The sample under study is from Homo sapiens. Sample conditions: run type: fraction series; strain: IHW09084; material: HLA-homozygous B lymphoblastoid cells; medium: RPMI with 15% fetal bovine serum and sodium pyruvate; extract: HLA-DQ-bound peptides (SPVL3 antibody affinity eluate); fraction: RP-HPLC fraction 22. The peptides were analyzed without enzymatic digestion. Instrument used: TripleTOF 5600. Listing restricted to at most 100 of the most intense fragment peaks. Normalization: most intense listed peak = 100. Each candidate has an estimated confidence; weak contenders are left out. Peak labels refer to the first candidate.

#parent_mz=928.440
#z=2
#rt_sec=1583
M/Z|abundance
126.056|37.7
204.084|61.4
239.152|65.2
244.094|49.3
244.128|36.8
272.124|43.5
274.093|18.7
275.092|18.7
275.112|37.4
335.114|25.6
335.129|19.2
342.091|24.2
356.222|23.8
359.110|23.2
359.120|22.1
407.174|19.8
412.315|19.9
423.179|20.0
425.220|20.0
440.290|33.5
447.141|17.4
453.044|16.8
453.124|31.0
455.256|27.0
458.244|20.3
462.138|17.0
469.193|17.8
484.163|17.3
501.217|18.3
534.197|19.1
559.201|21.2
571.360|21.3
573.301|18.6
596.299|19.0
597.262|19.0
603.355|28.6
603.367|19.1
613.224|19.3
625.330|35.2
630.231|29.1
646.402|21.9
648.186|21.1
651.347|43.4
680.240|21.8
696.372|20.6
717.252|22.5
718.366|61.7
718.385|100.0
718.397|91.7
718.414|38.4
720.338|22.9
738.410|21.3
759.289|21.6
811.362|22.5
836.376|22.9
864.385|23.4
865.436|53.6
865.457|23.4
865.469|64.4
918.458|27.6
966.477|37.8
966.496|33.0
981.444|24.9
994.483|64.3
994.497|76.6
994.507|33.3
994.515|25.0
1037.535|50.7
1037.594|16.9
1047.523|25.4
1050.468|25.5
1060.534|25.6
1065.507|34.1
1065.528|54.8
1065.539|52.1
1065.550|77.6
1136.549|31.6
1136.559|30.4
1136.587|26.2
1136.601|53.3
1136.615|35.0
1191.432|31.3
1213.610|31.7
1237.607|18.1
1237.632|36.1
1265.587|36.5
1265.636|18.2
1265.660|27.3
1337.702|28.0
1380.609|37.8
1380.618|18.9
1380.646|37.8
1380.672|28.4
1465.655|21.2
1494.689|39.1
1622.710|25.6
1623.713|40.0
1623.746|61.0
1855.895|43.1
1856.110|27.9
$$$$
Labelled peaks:
ion	m/z
b2-NH3	239.152
b4	440.290
b5	603.367
b6	718.385
b7	865.457
b8	994.497
b9-H2O	1047.523
b9	1065.539
b10	1136.587
a11	1237.632
b11	1265.636
b12	1380.646
b13	1494.689
b14	1623.713
Candidate: VRAIYDFEAAEDNELT
ID confidence: very high, 99%
Next best: -
Backbone bonds with an ion: 11 of 15 | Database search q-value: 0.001 | Precursor neutral mass: 1854.865 Da | Stretches of unproven order: V1-I4, L15-T16